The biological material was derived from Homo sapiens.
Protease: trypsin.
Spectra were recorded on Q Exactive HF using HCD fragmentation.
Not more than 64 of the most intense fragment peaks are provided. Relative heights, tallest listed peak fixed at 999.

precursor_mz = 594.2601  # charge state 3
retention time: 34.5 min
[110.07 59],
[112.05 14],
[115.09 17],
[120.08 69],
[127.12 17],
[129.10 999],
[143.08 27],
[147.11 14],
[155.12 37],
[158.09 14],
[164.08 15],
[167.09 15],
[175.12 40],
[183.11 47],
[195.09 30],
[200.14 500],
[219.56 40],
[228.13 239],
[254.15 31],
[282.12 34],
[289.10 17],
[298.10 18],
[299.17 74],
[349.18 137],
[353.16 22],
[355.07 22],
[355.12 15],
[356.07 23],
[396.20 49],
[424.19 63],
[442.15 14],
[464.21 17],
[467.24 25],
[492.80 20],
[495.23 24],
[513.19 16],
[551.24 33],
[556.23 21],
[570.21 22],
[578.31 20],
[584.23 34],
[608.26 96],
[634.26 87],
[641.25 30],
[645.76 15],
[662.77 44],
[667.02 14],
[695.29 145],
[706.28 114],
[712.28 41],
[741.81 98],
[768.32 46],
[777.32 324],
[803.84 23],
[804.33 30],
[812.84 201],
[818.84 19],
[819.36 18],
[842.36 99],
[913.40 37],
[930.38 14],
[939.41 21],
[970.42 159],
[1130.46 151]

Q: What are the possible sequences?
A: (cam)-VAAASGHC(cam)GAFSGSDSSR (prob. 85%)

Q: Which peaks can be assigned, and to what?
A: 175.12 (y(1)) | 349.18 (y(3)) | 464.21 (y(4)) | 551.24 (y(5)) | 608.26 (y(6)) | 695.29 (y(7)) | 842.36 (y(8)) | 913.40 (y(9)) | 970.42 (y(10)) | 1130.46 (y(11)) | 634.26 (y(12)++) | 662.77 (y(13)++) | 706.28 (y(14)++) | 741.81 (y(15)++) | 777.32 (y(16)++) | 812.84 (y(17)++) | 228.13 (b(2)) | 299.17 (b(3)) | 939.41 (b(10)) | 803.84 (b(17)++) | 158.09 (y(1)-NH3) | 768.32 (y(16)-H2O++) | 804.33 (y(17)-NH3++) | 129.10 (a(1)) | 200.14 (a(2)) | 115.09 (int(AA-CO)) | 143.08 (int(AA)) | 167.09 (int(GH-CO)) | 195.09 (int(GH)) | 282.12 (int(SGH)) | 289.10 (int(C(cam)GA)) | 298.10 (int(HC(cam))) | 353.16 (int(ASGH)) | 355.12 (int(GHC(cam))) | 442.15 (int(SGHC(cam))) | 110.07 (immonium H) | 120.08 (immonium F)

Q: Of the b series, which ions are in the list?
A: b2, b3, b10 and b17.